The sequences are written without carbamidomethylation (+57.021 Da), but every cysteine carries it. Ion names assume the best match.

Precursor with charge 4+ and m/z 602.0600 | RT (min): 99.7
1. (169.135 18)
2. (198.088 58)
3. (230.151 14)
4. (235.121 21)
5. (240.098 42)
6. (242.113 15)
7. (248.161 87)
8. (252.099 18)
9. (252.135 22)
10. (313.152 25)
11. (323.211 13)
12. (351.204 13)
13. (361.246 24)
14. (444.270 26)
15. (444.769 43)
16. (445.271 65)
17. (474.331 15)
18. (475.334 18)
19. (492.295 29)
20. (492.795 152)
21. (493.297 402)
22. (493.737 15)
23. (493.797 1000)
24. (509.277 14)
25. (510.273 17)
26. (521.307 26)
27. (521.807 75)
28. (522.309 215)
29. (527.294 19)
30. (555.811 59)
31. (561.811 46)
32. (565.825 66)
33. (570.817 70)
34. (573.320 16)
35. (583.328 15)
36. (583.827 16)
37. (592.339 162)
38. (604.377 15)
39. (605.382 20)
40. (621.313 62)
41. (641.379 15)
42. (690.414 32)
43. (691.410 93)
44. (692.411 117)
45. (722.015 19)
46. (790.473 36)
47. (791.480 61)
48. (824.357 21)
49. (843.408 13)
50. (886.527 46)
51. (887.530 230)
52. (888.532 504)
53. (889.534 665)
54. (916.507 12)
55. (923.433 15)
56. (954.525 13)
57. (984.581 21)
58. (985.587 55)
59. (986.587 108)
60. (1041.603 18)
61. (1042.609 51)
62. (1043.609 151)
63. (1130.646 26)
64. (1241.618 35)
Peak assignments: none made
Likeliest peptide: unassigned
Observed mass: 2404.211 Da

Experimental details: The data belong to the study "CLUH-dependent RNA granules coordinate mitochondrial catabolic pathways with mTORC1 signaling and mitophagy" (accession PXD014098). Sample organism: Mus musculus. The digesting enzyme was trypsin. The mass spectrometer used was Q Exactive, with HCD as the fragmentation method.